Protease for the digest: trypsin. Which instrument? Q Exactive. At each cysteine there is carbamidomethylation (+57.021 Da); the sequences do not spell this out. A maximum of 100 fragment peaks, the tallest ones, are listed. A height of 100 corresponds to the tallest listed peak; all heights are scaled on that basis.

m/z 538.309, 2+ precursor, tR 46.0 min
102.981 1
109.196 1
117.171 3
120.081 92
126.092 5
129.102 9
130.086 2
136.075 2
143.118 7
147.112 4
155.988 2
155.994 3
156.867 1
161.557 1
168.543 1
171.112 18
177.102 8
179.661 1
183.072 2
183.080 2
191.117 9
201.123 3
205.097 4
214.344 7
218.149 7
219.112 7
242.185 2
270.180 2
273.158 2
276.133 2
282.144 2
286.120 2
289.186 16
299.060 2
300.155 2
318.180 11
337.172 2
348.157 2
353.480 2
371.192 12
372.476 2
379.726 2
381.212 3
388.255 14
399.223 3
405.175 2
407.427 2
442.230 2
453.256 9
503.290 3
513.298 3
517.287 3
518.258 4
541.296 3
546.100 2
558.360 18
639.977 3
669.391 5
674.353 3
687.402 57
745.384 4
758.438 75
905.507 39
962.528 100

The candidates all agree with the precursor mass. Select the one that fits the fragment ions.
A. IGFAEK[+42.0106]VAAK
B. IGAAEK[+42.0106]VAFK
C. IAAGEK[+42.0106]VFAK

A
Matched ions (b and y): 14 for A, 6 for B and 4 for C.

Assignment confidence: high
Peak labels:
imm(F)	120.081
imm(K(ac)-NH3)	126.092
y1-H2O	129.102
y1-NH3	130.086
a2	143.118
y1	147.112
b2	171.112
internal-GF-CO	177.102
internal-FA-CO	191.117
y2-NH3	201.123
internal-GF	205.097
y2	218.149
internal-FA	219.112
internal-K[+42.0106]V-CO	242.185
internal-K[+42.0106]V	270.180
internal-GFA	276.133
internal-EK[+42.0106]-H2O	282.144
y3	289.186
internal-EK[+42.0106]	300.155
b3	318.180
internal-FAE	348.157
internal-AEK[+42.0106]	371.192
y7 2+	379.726
internal-EK[+42.0106]V-H2O	381.212
y4	388.255
internal-EK[+42.0106]V	399.223
internal-GFAE	405.175
y8 2+	453.256
b5	518.258
y5	558.360
y6-H2O	669.391
y6	687.402
y7	758.438
y8	905.507
y9	962.528